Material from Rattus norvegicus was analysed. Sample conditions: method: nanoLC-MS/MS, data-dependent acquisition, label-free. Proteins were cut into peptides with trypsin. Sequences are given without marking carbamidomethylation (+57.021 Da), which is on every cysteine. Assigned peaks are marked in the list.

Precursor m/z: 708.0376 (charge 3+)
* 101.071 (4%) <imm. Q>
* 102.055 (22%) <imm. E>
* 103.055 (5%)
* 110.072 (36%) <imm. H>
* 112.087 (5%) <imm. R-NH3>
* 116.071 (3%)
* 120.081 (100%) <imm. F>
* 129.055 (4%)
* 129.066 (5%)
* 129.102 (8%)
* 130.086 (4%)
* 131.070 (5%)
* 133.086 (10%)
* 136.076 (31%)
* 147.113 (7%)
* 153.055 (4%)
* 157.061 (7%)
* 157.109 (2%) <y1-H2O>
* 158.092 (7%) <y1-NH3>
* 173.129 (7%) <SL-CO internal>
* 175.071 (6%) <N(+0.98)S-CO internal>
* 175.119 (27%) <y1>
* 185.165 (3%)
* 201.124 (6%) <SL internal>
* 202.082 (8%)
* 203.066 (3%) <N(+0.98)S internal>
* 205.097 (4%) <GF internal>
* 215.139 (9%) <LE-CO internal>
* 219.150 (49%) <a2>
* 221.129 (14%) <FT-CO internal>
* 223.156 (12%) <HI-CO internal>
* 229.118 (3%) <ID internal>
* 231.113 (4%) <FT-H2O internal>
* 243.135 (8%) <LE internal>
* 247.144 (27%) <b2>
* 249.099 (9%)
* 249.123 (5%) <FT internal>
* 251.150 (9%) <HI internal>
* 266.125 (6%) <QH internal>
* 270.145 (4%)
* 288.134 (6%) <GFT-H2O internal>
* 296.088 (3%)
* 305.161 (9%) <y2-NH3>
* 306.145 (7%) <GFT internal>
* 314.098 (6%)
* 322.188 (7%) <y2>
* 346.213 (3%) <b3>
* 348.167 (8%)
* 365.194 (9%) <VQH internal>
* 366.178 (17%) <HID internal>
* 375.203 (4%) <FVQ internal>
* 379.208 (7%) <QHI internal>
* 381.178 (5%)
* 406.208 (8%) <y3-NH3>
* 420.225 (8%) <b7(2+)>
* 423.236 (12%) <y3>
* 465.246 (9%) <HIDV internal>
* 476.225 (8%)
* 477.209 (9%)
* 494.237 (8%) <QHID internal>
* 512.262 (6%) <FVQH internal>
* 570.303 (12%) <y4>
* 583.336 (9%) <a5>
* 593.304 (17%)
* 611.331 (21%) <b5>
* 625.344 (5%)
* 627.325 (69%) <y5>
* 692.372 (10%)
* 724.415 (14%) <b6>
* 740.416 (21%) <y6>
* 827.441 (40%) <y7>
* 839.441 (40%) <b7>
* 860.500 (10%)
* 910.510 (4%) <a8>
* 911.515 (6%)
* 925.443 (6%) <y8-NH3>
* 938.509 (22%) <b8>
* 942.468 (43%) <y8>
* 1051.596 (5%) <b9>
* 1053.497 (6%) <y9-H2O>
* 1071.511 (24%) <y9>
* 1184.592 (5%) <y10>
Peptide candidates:
#1 VFVQHIDVLEN(+0.98)SLGFTFR (99%)
Theoretical neutral mass: 2121.0895 Da
Mass error: +0.7 ppm
Bonds covered: 15 of 17
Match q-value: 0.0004
Neutral mass: 2121.091 Da
Order taken from the database: V1-F2, Q4-H5